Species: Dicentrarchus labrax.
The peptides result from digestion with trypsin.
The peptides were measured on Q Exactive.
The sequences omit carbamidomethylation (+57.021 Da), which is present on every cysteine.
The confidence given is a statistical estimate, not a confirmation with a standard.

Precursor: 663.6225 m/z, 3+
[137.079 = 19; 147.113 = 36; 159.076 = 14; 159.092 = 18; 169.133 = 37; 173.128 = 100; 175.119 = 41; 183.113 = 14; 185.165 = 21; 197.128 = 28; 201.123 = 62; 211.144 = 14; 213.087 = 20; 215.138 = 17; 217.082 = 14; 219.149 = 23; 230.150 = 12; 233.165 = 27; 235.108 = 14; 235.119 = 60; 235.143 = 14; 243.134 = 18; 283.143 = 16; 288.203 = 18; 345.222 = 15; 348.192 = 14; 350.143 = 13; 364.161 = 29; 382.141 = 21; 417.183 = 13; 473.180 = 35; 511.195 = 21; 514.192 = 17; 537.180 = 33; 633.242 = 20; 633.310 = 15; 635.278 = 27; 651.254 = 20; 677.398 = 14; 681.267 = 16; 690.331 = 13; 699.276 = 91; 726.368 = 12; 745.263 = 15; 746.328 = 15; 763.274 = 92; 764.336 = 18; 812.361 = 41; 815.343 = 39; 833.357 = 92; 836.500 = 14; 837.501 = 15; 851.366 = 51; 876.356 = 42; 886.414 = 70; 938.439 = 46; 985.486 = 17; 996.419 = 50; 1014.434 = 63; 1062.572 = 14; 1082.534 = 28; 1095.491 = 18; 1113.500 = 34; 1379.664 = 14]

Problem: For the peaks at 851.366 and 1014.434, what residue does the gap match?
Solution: Taking the difference yields 163.068, in agreement with tyrosine (Y), residue mass 163.063.

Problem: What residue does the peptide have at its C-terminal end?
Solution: M, methionine.

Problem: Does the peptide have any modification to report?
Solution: Modified: yes (oxidation on M14 and oxidation on M16).

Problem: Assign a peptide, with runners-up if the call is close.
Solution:
1. HPWDDISYVLPEHM[+15.9949]SM[+15.9949], firm, 98%

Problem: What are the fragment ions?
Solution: {"y4+": 537.180, "y6+": 763.274, "y6++": 382.141, "y7+": 876.356, "b2+": 235.119, "b5+": 651.254, "b6+": 764.336, "b7+": 851.366, "b8+": 1014.434, "b9+": 1113.500, "y4-CH4SO+": 473.180, "y6-CH4SO+": 699.276, "y6-H2O+": 745.263, "y6-CH4SO++": 350.143, "y7-CH4SO+": 812.361, "b5-H2O+": 633.242, "b6-H2O+": 746.328, "b7-H2O+": 833.357, "b7-H2O++": 417.183, "b8-H2O+": 996.419, "b9-H2O+": 1095.491, "internal PEH": 364.161, "internal PEHM[+15.9949]": 511.195, "internal PWDD": 514.192, "W immonium": 159.092}